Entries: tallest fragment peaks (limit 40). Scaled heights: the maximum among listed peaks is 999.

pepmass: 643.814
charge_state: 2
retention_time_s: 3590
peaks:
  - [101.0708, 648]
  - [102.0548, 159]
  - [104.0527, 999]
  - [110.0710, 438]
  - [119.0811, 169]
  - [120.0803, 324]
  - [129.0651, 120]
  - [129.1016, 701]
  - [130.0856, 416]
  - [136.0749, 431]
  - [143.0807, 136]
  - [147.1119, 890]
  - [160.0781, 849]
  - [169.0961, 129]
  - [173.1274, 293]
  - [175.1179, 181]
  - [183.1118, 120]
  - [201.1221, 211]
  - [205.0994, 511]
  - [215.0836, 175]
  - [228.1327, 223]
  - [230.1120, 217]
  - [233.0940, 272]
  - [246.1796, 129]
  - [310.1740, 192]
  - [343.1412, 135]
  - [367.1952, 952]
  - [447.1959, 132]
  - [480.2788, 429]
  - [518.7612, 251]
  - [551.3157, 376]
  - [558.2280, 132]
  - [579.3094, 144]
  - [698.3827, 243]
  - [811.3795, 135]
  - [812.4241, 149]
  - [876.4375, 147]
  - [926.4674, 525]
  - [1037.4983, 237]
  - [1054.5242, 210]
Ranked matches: {"MTQNNFAIGYK": "99%"}
Modified residues: none
Elemental formula: C57H87N15O17S
Calculated mass: 1285.6125 Da
Source protein: Non-selective voltage-gated ion channel VDAC2 (VDAC2, A0A671X7H7)
Position in protein: 170-180
Taxon: Sparus aurata
Observed mass: 1285.613 Da
Interpreted peaks: 101.0708: immonium Q; 104.0527: immonium M; 120.0803: immonium F; 129.1016: y1-H2O; 130.0856: y1-NH3; 136.0749: immonium Y; 147.1119: y1; 205.0994: a2; 215.0836: b2-H2O; 230.1120: int. TQ; 233.0940: b2; 310.1740: y2; 343.1412: b3-H2O; 367.1952: y3; 447.1959: int. NNFA; 480.2788: y4; 551.3157: y5; 698.3827: y6; 812.4241: y7; 926.4674: y8; 1037.4983: y9-NH3; 1054.5242: y9

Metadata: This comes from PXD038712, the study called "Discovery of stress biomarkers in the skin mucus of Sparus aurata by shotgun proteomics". The analysed material came from Sparus aurata. Proteins were digested with trypsin. The mass spectrometer used for acquisition was Q Exactive.